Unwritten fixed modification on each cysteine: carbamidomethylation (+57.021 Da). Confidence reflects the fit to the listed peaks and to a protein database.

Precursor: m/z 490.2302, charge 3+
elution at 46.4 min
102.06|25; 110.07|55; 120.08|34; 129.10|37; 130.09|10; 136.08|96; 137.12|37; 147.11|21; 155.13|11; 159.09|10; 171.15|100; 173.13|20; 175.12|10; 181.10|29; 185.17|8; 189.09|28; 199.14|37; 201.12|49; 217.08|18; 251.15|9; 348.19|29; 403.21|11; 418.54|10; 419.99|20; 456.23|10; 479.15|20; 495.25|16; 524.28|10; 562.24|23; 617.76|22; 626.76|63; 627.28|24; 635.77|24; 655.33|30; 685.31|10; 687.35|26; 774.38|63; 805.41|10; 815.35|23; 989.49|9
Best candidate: VVEDN(deam)HSYYVSR
Chance of being right: 0.99
Could also be: n/a
Modifications: deamidation on N5 | Chemical formula: C64H93N17O23 | Monoisotopic mass: 1467.6630 Da | Bonds covered: 7 of 11 | Observed mass: 1467.669 Da
Marked peaks: 171.15 is a2, 136.08 is immonium Y, 626.76 is y10-18(2+), 774.38 is y6, 110.07 is immonium H, 199.14 is b2, 687.35 is y5, 102.06 is immonium E, 635.77 is y10(2+), 562.24 is y9-18(2+), 456.23 is y7(2+), 175.12 is y1, 524.28 is y4, 685.31 is y11(2+)

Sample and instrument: Taxonomy: Homo sapiens. Peptides were generated by digestion with trypsin. Spectra were acquired by HCD fragmentation.